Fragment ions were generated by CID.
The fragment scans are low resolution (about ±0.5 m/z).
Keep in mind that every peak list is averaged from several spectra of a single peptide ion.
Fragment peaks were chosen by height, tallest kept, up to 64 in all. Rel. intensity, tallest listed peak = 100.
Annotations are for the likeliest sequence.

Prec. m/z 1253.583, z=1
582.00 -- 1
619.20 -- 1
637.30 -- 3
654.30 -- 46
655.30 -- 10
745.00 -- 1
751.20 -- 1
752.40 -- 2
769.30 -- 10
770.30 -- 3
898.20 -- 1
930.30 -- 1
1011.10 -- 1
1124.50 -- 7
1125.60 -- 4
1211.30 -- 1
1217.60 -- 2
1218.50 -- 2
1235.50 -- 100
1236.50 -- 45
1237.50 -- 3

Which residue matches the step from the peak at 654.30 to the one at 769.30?
Measured gap 115.00 versus residue mass 115.03: a match to aspartate (D).

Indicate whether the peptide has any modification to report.
No modifications to list.

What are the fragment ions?
y6	654.30
y7	769.30
y10	1124.50
p-H2O	1235.50
y6 M+1	655.30
y7 M+1	770.30
y10 M+1	1125.60

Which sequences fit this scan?
EILEDYAGGMR - 0.99

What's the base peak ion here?
The signal at m/z 1235.50 corresponds to p-H2O, namely the whole peptide after loss of water.